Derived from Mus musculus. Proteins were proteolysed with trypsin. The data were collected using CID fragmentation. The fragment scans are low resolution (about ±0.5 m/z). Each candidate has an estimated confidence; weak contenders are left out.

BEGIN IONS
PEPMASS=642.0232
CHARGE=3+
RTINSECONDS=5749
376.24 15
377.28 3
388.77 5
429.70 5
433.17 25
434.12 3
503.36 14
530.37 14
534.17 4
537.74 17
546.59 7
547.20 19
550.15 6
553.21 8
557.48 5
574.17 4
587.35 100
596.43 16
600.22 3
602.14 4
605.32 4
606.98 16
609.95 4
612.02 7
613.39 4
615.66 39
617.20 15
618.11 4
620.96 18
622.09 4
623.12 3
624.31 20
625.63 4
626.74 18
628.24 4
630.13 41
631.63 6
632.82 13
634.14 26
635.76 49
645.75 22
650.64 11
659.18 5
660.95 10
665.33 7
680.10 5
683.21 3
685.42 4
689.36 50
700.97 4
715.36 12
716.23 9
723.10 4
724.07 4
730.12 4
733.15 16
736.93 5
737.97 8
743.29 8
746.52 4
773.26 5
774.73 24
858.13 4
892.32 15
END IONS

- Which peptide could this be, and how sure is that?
  (tmt)-DNTGQIFSVVSNGK(tmt), 99%

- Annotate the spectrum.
  376.24 = y1, 433.17 = y2, 547.20 = y3, 634.14 = y4, 617.20 = b4, 503.36 = b7++, 596.43 = b9++, 689.36 = b11++, 774.73 = b13++, 715.36 = y5-H2O, 537.74 = b8-H2O++, 587.35 = b9-H2O++, 733.15 = y5 or y12++, 635.76 = parent-H2O+++, 377.28 = y1 M+1, 434.12 = y2 M+1, 618.11 = b4 M+1

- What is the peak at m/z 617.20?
  m/z 617.20 is assigned as b4, that is, the first 4 residues (DNTG), charge 1+.

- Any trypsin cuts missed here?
  None.

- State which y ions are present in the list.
  y1, y2, y3 and y4.

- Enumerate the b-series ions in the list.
  b4, b7, b9, b11 and b13.